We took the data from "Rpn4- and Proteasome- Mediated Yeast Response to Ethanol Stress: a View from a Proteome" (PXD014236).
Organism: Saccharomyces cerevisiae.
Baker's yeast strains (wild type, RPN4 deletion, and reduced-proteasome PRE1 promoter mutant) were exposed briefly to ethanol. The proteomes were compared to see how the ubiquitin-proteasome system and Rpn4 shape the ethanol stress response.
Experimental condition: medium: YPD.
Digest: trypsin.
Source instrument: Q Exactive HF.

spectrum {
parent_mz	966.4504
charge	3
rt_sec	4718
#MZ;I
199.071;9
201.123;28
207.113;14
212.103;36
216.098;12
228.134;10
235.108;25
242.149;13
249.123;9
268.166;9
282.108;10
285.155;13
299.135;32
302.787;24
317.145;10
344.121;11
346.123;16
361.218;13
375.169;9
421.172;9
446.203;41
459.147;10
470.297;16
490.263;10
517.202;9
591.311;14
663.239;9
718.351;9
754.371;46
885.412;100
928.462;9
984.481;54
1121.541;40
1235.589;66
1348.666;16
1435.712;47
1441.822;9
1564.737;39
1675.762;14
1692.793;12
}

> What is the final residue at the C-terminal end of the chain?
Arginine, i.e. R.

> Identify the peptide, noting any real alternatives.
1. FSQTVADNNDLQESINHVMYTEVSR, 0.99

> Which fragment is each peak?
201.123 int(TV)
207.113 a(2)
216.098 int(SQ)
228.134 int(IN)
235.108 b(2)
242.149 int(LQ)
299.135 int(SQT-H2O)
317.145 int(SQT)
344.121 int(DNN)
361.218 y(3)
446.203 b(4)-H2O
459.147 int(DNND)
490.263 y(4)
591.311 y(5)
718.351 y(12) 2+
754.371 y(6)
885.412 y(7)
984.481 y(8)
1121.541 y(9)
1235.589 y(10)
1348.666 y(11)
1435.712 y(12)
1564.737 y(13)
1675.762 y(14)-NH3
1692.793 y(14)

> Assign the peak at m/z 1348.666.
For m/z 1348.666, the assignment is y(11): the last 11 residues (INHVMYTEVSR), charge 1+.

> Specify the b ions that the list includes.
b2.

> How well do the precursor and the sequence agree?
Calc. m/z 966.4505, error -0.1 ppm.